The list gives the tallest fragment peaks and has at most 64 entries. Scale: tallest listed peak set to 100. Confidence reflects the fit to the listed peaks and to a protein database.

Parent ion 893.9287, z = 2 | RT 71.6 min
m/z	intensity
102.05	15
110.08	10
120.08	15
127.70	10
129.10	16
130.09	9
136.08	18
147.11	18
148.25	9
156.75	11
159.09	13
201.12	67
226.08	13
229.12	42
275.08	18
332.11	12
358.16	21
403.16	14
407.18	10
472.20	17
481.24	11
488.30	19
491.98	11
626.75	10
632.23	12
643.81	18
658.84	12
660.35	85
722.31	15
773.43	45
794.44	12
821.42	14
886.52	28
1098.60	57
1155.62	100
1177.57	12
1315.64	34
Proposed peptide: DLENC(+57.02)GPDLLGDDLLK, probability 0.99
Formula: C75H123N19O29S
Calculated mass: 1785.8455 Da
Precursor mass error: -1.5 ppm
Share of listed intensity explained: 71%
Cleavages seen: 10 of 15
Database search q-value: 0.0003
Source protein: Peroxin-19 (LOC116295306, A0A6P8HUJ7)
Protein positions: 159-174
Residues whose order the peaks leave open: D1-L2, P7-D8, G11-D12, D13-L15
Annotation: immonium E 102.05, y1-H2O 129.10, y1-NH3 130.09, y1 147.11, a2 201.12, b2 229.12, NC(+57.02) internal 275.08, b3 358.16, b4 472.20, y4 488.30, b5 632.23, y6 660.35, y7 773.43, y8 886.52, y10 1098.60, y11 1155.62, y12 1315.64

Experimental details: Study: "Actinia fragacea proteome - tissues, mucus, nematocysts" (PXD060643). The sample was obtained from Actinia fragacea. Sample details: extract: SDT buffer protein extract, trypsin digest. The digestion used trypsin. The mass spectrometer was Q Exactive HF.